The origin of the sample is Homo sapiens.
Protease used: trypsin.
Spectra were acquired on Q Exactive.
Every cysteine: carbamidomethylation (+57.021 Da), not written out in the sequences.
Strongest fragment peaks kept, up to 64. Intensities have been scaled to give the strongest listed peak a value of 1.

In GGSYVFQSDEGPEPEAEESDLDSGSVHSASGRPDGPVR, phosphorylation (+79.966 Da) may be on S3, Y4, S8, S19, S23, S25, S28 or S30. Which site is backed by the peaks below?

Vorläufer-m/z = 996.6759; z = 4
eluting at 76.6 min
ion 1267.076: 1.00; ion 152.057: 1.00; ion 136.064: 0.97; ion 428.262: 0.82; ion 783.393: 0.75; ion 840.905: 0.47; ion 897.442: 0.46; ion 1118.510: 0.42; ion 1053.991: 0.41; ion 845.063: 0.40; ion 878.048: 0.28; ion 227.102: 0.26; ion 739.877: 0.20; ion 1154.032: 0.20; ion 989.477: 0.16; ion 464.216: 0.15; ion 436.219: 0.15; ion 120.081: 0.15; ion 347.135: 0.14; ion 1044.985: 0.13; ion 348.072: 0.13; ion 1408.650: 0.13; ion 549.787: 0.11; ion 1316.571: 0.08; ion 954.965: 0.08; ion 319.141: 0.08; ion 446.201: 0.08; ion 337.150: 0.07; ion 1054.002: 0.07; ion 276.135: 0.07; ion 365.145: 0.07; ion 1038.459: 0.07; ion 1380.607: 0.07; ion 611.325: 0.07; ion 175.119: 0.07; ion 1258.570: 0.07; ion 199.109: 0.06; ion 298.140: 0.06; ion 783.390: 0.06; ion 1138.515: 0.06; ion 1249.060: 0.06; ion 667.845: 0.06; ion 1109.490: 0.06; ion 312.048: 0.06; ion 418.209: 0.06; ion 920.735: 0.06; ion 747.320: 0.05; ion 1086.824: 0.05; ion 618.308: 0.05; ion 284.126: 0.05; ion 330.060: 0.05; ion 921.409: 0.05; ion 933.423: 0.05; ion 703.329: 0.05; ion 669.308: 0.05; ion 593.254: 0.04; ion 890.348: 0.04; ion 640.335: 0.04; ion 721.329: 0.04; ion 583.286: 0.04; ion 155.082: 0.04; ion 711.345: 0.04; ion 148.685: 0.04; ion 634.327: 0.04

y16++ at 783.393, y17++ at 840.905 and y18++ at 897.442 can be explained by S19 but not by S23. What is seen for y16++ at 783.393, y17++ at 840.905 and y18++ at 897.442 fits S19 and does not fit S25. Take y16++ at 783.393, y17++ at 840.905 and y18++ at 897.442: this evidence fits S19 and not S28. Site = S19; peptide = GGSYVFQSDEGPEPEAEES[Phospho]DLDSGSVHSASGRPDGPVR.

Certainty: high, 99%
Peaks accounted for: immonium F = 120.08, GP internal = 155.08, y1 = 175.12, PE-CO internal = 199.11, PE internal = 227.10, FQ internal = 276.14, EGP internal = 284.13, PEA internal = 298.14, a4 = 337.15, b4-H2O = 347.14, b4 = 365.15, y4 = 428.26, a5 = 436.22, b5-H2O = 446.20, b5 = 464.22, y11++ = 549.79, y12++ = 618.31, y6 = 640.34, y13++ = 667.85, b7-H2O = 721.33, y15++ = 739.88, y16++ = 783.39, y17++ = 840.91, y18++ = 897.44, y26+++ = 920.74, y19++ = 954.97, y20-H3PO4++ = 989.48, y20++ = 1038.46, y21-H3PO4++ = 1053.99, y22-H3PO4++ = 1118.51, y23-H3PO4++ = 1154.03, y25-H3PO4++ = 1267.08, y26++ = 1380.61, y28-H3PO4++ = 1408.65